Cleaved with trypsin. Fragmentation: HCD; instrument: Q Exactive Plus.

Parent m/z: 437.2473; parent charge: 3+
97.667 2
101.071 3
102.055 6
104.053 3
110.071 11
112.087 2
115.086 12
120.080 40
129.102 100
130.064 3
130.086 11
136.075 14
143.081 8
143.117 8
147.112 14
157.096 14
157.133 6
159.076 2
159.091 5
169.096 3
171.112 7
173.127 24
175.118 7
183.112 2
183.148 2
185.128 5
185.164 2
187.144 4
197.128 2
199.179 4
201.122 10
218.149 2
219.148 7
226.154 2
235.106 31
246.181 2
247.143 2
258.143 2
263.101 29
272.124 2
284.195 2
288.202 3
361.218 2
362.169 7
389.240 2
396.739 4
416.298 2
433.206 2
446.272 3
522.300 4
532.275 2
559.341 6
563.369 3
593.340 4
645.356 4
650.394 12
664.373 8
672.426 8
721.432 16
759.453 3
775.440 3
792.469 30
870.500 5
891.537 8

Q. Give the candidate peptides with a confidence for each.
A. GVDFVAASFIRK, probability 99%

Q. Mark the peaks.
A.
147.11  y1 +K
416.30  y3 +IR
563.37  y4 +F
650.39  y5 +S
721.43  y6 +A
361.22  y6++
792.47  y7 +A
396.74  y7++
891.54  y8 +V
446.27  y8++
157.10  b2 +GV
272.12  b3 +D
130.09  y1-NH3
775.44  y7-NH3
129.10  a2
115.09  int AA-CO
143.08  int AA
143.12  int VA-CO
159.08  int AS
171.11  int VA
219.15  int FV-CO
235.11  int SF
247.14  int FV
263.10  int DF
362.17  int VDF
433.21  int DFVA
112.09  imm R-NH3
120.08  imm F

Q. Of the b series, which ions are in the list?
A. b2 and b3.

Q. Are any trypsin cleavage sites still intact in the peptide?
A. The enzyme failed to cut after R11, giving a count of 1.

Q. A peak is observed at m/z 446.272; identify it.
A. It is y8++ at m/z 446.272: the last 8 residues (VAASFIRK), charge 2+.